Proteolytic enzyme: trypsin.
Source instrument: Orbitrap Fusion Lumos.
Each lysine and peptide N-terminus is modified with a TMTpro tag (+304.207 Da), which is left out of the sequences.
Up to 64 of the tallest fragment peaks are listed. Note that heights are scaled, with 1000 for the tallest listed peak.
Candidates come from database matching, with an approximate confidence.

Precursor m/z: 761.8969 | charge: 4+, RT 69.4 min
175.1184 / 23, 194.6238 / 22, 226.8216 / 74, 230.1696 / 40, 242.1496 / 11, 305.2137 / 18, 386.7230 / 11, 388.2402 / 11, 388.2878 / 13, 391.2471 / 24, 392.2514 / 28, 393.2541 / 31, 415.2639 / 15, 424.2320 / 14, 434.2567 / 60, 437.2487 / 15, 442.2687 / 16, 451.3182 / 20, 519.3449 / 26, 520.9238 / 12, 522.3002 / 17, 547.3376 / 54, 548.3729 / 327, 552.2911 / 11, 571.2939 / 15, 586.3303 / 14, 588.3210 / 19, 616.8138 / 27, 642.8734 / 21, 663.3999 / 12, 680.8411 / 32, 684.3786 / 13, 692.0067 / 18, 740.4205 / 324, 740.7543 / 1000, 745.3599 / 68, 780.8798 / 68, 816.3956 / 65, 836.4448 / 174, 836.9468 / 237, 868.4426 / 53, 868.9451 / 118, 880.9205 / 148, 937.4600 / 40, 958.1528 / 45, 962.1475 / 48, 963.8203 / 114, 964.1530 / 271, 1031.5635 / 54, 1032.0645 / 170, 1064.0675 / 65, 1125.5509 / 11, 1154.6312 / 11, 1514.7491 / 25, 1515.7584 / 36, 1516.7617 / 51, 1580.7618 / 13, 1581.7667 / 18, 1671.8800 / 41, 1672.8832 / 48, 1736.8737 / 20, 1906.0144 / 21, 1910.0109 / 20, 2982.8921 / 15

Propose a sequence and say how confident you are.
- ERQEQQEQEAAELQAVTAIAEGRR (0.99)

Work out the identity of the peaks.
175.12: y(1), 388.24: y(3), 194.62: y(3) 2+, 588.32: y(5), 386.72: y(7) 2+, 437.25: y(8) 2+, 522.30: y(10) 2+, 586.33: y(11) 2+, 642.87: y(12) 2+, 434.26: b(1), 424.23: b(4) 2+, 552.29: b(6) 2+, 616.81: b(7) 2+, 680.84: b(8) 2+, 745.36: b(9) 2+, 780.88: b(10) 2+, 816.40: b(11) 2+, 880.92: b(12) 2+, 937.46: b(13) 2+, 571.29: y(5)-NH3, 684.38: y(6)-NH3, 1154.63: y(11)-NH3, 305.21: cleaved tag